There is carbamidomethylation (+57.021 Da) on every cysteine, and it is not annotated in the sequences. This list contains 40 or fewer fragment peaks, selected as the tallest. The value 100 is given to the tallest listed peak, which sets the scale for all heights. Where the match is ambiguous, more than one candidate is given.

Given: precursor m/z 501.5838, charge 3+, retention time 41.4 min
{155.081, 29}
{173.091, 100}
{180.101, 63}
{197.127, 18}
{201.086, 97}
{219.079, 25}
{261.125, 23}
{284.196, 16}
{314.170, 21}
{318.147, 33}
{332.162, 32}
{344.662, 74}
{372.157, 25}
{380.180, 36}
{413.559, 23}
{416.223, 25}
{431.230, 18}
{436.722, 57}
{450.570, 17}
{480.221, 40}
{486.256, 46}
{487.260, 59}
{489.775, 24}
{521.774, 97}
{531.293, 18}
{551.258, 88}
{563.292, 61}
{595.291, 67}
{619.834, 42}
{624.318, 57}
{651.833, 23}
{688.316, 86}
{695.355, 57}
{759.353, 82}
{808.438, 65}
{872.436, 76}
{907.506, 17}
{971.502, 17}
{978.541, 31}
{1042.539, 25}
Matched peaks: 480.221 [y4], 551.258 [y5 +A], 688.316 [y6 +H], 344.662 [y6++], 759.353 [y7 +A], 380.180 [y7++], 872.436 [y8 +L], 436.722 [y8++], 971.502 [y9 +V], 486.256 [y9++], 1042.539 [y10 +A], 521.774 [y10++], 595.291 [y11++ +M(ox)], 651.833 [y12++ +L], 201.086 [b2 +AE], 314.170 [b3 +L], 416.223 [y4-CH4SO], 487.260 [y5-CH4SO], 624.318 [y6-CH4SO], 695.355 [y7-CH4SO], 808.438 [y8-CH4SO], 907.506 [y9-CH4SO], 978.541 [y10-CH4SO], 489.775 [y10-CH4SO++], 563.292 [y11-CH4SO++], 619.834 [y12-CH4SO++], 173.091 [a2], 219.079 [M(ox)A internal], 261.125 [LM(ox) internal], 284.196 [AVL internal], 318.147 [M(ox)AV internal], 332.162 [LM(ox)A internal], 431.230 [LM(ox)AV internal]
First choice: AELM(ox)AVLAHAGM(ox)TR
Posterior probability: 99%
PTMs: oxidation on M4 and oxidation on M12; Molecular formula: C62H107N19O20S2; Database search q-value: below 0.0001

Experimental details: The peptides result from digestion with trypsin. Instrument: Orbitrap Fusion Lumos; fragmentation: HCD.